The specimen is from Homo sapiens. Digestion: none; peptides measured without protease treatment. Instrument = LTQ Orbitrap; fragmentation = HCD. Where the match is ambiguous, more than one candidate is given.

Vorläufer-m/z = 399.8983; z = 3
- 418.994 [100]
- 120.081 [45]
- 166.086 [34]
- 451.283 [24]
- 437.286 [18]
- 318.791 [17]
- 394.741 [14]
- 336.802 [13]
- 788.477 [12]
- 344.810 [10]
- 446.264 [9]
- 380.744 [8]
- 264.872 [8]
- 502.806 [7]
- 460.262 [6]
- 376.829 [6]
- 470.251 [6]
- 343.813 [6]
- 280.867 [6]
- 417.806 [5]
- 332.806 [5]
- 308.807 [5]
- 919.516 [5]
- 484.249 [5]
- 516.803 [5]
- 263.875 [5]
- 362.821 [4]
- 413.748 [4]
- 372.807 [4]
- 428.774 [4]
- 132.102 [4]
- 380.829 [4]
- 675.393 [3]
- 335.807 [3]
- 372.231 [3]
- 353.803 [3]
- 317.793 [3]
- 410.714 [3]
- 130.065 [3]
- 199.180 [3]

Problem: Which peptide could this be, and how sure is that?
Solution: KRKDFLIMF
Certainty: 99%

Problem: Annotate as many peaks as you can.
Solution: 166.09 [y1+]; 675.39 [b5+]; 788.48 [b6+]; 394.74 [b6++]; 451.28 [b7++]; 516.80 [b8++]; 120.08 [F immonium]

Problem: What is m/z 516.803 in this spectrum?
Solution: m/z 516.803 corresponds to b8++, i.e. the first 8 residues (KRKDFLIM), charge 2+.

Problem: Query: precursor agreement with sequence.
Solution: The m/z should be 399.8986 in theory, so the error is -0.8 ppm.

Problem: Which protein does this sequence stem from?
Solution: Ceramide synthase 5 (CERS5, Q8N5B7), residues 210 to 218.